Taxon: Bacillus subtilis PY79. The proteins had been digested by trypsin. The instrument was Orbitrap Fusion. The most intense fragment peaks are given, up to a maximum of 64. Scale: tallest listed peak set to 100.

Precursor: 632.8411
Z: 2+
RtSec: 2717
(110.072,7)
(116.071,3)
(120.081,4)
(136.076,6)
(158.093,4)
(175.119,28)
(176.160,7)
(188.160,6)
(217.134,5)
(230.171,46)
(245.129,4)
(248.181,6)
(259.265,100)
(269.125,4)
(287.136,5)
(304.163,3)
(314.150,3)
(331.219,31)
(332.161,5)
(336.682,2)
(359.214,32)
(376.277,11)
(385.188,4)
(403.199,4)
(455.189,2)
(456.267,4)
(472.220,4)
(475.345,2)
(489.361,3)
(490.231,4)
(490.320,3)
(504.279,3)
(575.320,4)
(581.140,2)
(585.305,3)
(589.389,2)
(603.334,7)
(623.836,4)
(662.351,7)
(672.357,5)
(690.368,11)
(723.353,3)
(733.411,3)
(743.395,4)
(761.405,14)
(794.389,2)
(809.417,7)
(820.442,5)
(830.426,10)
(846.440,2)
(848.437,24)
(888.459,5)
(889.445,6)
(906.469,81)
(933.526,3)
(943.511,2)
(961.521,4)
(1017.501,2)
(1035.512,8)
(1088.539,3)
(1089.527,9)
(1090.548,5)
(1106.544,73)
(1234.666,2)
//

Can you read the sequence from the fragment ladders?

The uncharged mass of the precursor at m/z 632.8411 (2+) is 1263.668 Da.

y ladder as read from the C-terminus, with water plus a proton (19.018) as the base:
y1 175.119: +156.101 = R
y2 304.163: +129.044 = E
y4 504.279: +200.116 = a gap that fits L/I + S, or T + V (order open)
y5 575.320: +71.041 = A
y6 662.351: +87.031 = S
y7 809.417: +147.066 = F
y8 906.469: +97.052 = P
Subtract the last y ion from the whole peptide (MH+): 358.21 = E with the terminal +229.16

b-ion series, N-terminus onward, starting at 1.007 (a proton):
b1 359.214: +358.207 = E with the terminal +229.16
b2 456.267: +97.053 = P
b3 603.334: +147.067 = F
b4 690.368: +87.034 = S
b5 761.405: +71.037 = A
b6 848.437: +87.032 = S
b7 961.521: +113.084 = L/I
The last b ion falls 285.14 short of MH+ minus water, which corresponds to a gap that fits E + R, or V + W (order open)

The peptide comes out as (tmt)-EPFSASIER, calculated mass 1263.666 Da. Telling L from I takes more than these masses.

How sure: very high, 99%
Peaks accounted for: immonium F = 120.081, y1-NH3 = 158.093, y1 = 175.119, internal PF-CO = 217.134, tag ion = 230.171, internal PF = 245.129, y2-NH3 = 287.136, y2 = 304.163, internal PFS-H2O = 314.150, a1 = 331.219, internal PFS = 332.161, b1 = 359.214, internal PFSA = 403.199, b2 = 456.267, internal PFSAS = 490.231, y4 = 504.279, y5 = 575.320, b3 = 603.334, p-H2O++ = 623.836, y6 = 662.351, b4-H2O = 672.357, b4 = 690.368, a5 = 733.411, b5-H2O = 743.395, b5 = 761.405, y7 = 809.417, a6 = 820.442, b6-H2O = 830.426, b6 = 848.437, y8-H2O = 888.459, y8-NH3 = 889.445, y8 = 906.469, a7 = 933.526, b7-H2O = 943.511, b7 = 961.521